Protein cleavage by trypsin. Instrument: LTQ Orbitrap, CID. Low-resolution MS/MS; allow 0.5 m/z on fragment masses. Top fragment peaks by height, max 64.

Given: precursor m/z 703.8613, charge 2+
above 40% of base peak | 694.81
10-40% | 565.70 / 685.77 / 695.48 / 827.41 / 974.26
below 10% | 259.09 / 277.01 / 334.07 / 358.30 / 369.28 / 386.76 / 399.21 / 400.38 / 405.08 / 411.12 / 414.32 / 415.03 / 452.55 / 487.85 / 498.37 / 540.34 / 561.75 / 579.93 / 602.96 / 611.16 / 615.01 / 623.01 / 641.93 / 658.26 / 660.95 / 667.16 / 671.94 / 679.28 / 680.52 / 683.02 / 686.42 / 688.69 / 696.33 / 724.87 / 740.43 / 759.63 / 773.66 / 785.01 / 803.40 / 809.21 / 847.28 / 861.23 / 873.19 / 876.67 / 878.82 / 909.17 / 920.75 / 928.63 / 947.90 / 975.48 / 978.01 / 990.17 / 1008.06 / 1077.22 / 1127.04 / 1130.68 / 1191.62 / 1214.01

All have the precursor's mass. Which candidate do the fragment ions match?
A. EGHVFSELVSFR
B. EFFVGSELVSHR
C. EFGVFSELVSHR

EFGVFSELVSHR, option C.

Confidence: 0.99
Matched peaks: [(399.21, "y3+ +SHR"), (498.37, "y4+ +V"), (611.16, "y5+ +L"), (740.43, "y6+ +E"), (827.41, "y7+ +S"), (974.26, "y8+ +F"), (1130.68, "y10+ +GV"), (565.70, "y10++"), (277.01, "b2+ +EF"), (334.07, "b3+ +G"), (667.16, "b6+ +VFS"), (259.09, "b2-H2O+"), (415.03, "b4-H2O+"), (694.81, "precursor-H2O++"), (400.38, "y3+ isotope")]